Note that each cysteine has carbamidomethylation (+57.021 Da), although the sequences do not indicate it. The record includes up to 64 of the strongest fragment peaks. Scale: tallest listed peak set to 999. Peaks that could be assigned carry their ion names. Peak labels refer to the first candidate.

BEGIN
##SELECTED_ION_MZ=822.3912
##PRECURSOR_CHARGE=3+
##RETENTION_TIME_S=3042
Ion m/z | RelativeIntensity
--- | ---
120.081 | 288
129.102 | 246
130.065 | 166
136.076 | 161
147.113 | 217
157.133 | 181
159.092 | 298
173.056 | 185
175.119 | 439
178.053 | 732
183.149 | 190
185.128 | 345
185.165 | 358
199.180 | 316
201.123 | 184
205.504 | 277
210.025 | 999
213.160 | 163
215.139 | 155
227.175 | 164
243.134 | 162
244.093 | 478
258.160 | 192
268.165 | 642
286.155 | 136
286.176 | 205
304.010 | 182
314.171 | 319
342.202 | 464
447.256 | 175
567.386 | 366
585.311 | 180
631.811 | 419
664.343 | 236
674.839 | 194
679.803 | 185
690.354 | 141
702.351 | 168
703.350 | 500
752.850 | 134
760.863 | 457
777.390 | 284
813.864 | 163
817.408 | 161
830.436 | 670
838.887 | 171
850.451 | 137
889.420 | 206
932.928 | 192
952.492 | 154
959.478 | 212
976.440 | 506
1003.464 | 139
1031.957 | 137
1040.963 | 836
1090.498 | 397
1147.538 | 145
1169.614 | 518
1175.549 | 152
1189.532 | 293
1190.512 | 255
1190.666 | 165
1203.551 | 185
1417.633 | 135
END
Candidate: unassigned
Precursor neutral mass: 2464.152 Da

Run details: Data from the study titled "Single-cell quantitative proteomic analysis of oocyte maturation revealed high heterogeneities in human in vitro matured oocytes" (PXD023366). Species: Homo sapiens. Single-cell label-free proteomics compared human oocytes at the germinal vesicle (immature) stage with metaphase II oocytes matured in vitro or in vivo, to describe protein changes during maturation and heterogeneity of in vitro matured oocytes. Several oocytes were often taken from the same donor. Single oocytes lysed in RapiGest, reduced with DTT, alkylated with iodoacetamide, digested with trypsin, desalted on StageTips; label-free LC-MS/MS on a Q Exactive HF. Digested with trypsin. The fragmentation method was HCD, and the measurements were made on Q Exactive HF.